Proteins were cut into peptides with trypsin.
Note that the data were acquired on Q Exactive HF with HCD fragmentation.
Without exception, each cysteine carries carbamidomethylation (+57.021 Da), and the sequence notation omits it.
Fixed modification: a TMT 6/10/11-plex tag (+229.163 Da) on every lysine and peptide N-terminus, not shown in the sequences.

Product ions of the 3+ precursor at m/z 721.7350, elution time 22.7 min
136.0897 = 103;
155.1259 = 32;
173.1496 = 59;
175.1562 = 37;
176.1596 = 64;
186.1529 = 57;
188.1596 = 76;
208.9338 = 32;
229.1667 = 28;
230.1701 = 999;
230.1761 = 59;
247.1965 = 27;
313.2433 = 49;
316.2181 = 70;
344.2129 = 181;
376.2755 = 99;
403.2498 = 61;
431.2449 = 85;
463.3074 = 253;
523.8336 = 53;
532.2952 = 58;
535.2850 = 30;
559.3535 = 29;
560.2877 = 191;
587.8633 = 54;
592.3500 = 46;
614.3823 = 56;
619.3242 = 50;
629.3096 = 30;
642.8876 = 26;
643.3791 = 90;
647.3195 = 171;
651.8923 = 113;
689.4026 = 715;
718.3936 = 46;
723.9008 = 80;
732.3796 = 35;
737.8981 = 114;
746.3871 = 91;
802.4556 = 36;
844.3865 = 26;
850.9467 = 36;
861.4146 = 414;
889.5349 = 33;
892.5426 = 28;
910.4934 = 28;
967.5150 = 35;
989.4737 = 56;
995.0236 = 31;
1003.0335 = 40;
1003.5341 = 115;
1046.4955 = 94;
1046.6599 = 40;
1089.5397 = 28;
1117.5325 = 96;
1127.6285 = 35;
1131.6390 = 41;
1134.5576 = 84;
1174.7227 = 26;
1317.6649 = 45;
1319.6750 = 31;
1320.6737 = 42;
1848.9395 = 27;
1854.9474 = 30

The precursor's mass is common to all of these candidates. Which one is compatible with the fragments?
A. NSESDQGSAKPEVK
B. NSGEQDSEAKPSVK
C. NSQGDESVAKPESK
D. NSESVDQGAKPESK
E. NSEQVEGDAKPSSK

Choose D, NSESVDQGAKPESK. Matching b and y ions: 7 for A, 4 for B, 14 for C, 23 for D and 8 for E.

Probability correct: 99%
Peaks accounted for: 230.1701 whole tag | 316.2181 a1 | 344.2129 b1 | 376.2755 y1 | 403.2498 a2 | 431.2449 b2 | 463.3074 y2 | 523.8336 y5(2+) | 532.2952 a3 | 559.3535 y6(2+) | 560.2877 b3 | 587.8633 y7(2+) | 592.3500 y3 | 614.3823 QGAK internal | 619.3242 a4 | 629.3096 b4-18 | 642.8876 y8-18(2+) | 643.3791 y8-17(2+) | 647.3195 b4 | 651.8923 y8(2+) | 689.4026 y4 | 718.3936 a5 | 737.8981 b10(2+) | 746.3871 b5 | 802.4556 y11(2+) | 844.3865 b6-17 | 850.9467 b12(2+) | 861.4146 b6 | 910.4934 y13(2+) | 989.4737 b7 | 1046.4955 b8 | 1046.6599 y5 | 1089.5397 a9 | 1117.5325 b9 | 1174.7227 y7